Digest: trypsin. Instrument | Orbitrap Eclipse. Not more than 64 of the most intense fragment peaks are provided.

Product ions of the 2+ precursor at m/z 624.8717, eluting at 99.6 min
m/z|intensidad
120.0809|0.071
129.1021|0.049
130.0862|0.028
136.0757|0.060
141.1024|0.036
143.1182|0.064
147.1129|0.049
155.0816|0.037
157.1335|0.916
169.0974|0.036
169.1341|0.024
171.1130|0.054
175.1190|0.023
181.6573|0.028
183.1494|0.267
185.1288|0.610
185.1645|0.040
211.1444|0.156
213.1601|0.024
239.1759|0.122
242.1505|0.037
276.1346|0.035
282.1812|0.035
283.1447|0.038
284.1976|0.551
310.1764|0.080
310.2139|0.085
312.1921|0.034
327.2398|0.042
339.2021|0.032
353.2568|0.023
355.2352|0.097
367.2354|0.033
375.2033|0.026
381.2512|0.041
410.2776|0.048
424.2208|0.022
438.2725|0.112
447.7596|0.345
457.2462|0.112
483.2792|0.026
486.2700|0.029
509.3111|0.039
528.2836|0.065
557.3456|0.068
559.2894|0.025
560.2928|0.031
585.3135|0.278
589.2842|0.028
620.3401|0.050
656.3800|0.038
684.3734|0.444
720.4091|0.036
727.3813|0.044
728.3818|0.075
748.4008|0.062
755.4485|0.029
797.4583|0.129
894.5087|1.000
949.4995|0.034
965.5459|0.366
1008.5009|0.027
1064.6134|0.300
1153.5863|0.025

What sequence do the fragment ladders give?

The uncharged mass of the precursor at m/z 624.8717 (2+) is 1247.729 Da.

y ladder, read from the C-terminal end, beginning with water plus a proton (19.018):
y1 147.1129: +128.0951 = K
y2 310.1764: +163.0635 = Y
y3 457.2462: +147.0698 = F
y4 528.2836: +71.0374 = A
y(n) 684.3734: +156.0898 = a gap consistent with R, or G + V
y(n) 797.4583: +113.0849 = L/I
y(n) 894.5087: +97.0504 = P
y(n) 965.5459: +71.0372 = A
y(n) 1064.6134: +99.0675 = V
Delta (MH+ - last y): 184.12 = a gap consistent with A + L/I

b series, N-terminal residue first, counted from a proton (1.007):
b2 185.1288: +184.1215 = a gap consistent with A + L/I
b3 284.1976: +99.0688 = V
b4 355.2352: +71.0376 = A

Combined: [184.1215]VAPL[156.0898]AFYK. These steps give only the mass of each gap. L is written for L/I.

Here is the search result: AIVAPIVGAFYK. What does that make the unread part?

184.1215: AI, 184.121 by calculation
156.0898: VG, 156.090 by calculation
Peptide mass: 1247.728 Da (calculated).

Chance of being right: 99%
Ions assigned: 120.0809 (Imm-F), 129.1021 (y1-H2O), 130.0862 (y1-NH3), 136.0757 (Imm-Y), 141.1024 (int(AP-CO)), 143.1182 (int(VA-CO)), 147.1129 (y1), 157.1335 (a2), 169.0974 (int(AP)), 171.1130 (int(VA)), 183.1494 (int(PI-CO)), 185.1288 (b2), 185.1645 (int(IV-CO)), 211.1444 (int(PI)), 213.1601 (int(IV)), 276.1346 (int(GAF)), 282.1812 (int(API)), 284.1976 (b3), 310.1764 (y2), 310.2139 (int(PIV)), 327.2398 (a4), 355.2352 (b4), 367.2354 (int(PIVG)), 375.2033 (int(VGAF)), 381.2512 (int(IVAP)), 438.2725 (int(PIVGA)), 447.7596 (y8++), 457.2462 (y3), 483.2792 (y9++), 528.2836 (y4), 684.3734 (y6), 797.4583 (y7), 894.5087 (y8), 965.5459 (y9), 1064.6134 (y10)